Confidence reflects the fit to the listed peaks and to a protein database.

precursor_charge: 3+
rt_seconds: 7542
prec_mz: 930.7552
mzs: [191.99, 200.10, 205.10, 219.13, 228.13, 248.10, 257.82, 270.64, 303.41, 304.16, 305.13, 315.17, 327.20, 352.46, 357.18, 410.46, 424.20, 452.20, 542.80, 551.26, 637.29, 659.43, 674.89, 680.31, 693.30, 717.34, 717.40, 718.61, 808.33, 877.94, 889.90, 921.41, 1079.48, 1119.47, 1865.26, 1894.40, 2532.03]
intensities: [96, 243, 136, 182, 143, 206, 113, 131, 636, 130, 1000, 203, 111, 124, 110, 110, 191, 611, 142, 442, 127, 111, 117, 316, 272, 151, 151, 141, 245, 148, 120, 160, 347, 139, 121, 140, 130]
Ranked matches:
- GFGFVEMSSDAEAQAAISALN(deam)GSEMGGR: 0.40
- something unlisted: 0.60
Marked peaks: 205.10 = b2, 304.16 = GFV internal, 357.18 = ALN(deam)G internal, 452.20 = y9-H2O²⁺, 637.29 = b6, 693.30 = y7, 808.33 = y8, 921.41 = y9, 1079.48 = y11

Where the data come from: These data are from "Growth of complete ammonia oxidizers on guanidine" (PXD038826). Sampled organism(s): Candidatus Nitrospira inopinata. The protease used was trypsin. Mass spectrometer: Q Exactive HF. Fragmentation method: HCD.